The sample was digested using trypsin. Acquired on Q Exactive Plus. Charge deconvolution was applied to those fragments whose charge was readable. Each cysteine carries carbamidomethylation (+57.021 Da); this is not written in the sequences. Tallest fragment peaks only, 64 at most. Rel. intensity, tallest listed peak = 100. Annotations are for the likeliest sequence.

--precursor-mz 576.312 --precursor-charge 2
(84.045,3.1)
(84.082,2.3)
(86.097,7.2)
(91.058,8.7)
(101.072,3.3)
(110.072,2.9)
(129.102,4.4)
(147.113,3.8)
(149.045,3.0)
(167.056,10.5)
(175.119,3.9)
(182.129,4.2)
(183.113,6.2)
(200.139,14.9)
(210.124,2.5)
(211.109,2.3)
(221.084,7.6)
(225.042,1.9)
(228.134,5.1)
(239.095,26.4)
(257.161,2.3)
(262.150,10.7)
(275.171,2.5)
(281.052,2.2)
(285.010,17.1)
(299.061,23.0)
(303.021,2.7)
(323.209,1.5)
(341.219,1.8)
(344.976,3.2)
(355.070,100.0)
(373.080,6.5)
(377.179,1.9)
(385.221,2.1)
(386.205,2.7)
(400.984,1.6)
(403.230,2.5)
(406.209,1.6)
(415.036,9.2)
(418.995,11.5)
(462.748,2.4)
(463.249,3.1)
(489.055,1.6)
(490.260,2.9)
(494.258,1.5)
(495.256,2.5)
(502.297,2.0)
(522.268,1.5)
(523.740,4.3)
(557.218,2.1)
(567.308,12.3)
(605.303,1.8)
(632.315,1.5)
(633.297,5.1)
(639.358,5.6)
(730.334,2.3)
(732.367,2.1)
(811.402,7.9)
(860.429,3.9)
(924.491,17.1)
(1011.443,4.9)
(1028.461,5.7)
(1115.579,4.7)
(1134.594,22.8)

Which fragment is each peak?
y1 (147.113); y2 (275.171); y3 (403.230); y4 (502.297); y5 (639.358); y7 (811.402); y7²⁺ (406.209); y8 (924.491); y8²⁺ (462.748); b2 (228.134); b3 (341.219); y1-H2O (129.102); y2-H2O (257.161); y3-H2O (385.221); y3-NH3 (386.205); b2-H2O (210.124); b2-NH3 (211.109); b3-H2O (323.209); b5-H2O (495.256); b6-H2O (632.315); b6-NH3 (633.297); b7-NH3 (732.367); b8-NH3 (860.429); b9-H2O²⁺ (494.258); a1 (101.072); a2 (200.139); prec-H2O²⁺ (567.308); Imm-Q-NH3 (84.045); Imm-K-NH3 (84.082); Imm-L/I (86.097); Imm-H (110.072)

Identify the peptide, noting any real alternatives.
1. QVLGDHVQQK, probability 0.99

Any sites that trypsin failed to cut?
No.

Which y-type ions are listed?
y1, y2, y3, y4, y5, y7 and y8.

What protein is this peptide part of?
Alanine--tRNA ligase (alaS, Q9I553), residues 574 to 583.